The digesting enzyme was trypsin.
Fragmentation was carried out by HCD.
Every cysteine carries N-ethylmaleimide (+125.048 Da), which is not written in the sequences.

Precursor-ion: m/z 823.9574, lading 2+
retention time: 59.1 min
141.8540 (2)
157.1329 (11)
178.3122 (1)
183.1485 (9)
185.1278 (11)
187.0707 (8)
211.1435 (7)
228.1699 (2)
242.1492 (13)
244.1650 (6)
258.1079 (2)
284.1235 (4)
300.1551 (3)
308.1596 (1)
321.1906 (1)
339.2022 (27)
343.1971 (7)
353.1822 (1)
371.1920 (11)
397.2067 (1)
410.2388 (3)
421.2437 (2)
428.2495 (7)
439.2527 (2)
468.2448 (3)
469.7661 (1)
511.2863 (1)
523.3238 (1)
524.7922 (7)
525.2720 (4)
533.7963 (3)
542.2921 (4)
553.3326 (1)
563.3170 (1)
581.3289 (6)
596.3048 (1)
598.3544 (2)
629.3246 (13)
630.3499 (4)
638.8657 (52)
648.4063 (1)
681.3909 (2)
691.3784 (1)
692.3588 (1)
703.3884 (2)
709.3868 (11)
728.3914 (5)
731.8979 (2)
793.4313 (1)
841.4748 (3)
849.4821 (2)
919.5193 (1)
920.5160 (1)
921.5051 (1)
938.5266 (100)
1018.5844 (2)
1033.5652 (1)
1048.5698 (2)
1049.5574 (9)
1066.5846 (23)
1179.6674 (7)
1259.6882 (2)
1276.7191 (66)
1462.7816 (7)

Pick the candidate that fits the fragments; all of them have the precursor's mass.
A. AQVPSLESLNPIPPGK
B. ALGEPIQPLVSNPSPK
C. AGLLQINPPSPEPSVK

B fits best. The matched b and y ions number 0 for A, 25 for B and 2 for C.

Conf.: high
Peak assignments: a2 (157.1329), internal PI-CO (183.1485), b2 (185.1278), internal GE (187.0707), internal PI (211.1435), b3 (242.1492), y2 (244.1650), internal GEP (284.1235), internal LGE (300.1551), internal PIQ (339.2022), a4 (343.1971), b4-H2O (353.1822), b4 (371.1920), internal LGEP (397.2067), y4-H2O (410.2388), y8++ (421.2437), y4 (428.2495), b5 (468.2448), y9++ (469.7661), internal PLVSN (511.2863), y10-H2O++ (524.7922), y10++ (533.7963), y5 (542.2921), a6 (553.3326), b6-H2O (563.3170), b6 (581.3289), y6 (629.3246), y12-NH3++ (630.3499), y12++ (638.8657), internal PIQPLV (648.4063), a7 (681.3909), b7-H2O (691.3784), b7-NH3 (692.3588), y13++ (703.3884), b7 (709.3868), y7 (728.3914), y14++ (731.8979), y8 (841.4748), b9 (919.5193), y9-H2O (920.5160), y9-NH3 (921.5051), y9 (938.5266), b10 (1018.5844), y10-H2O (1048.5698), y10-NH3 (1049.5574), y10 (1066.5846), y11 (1179.6674), y12-NH3 (1259.6882), y12 (1276.7191), y14 (1462.7816)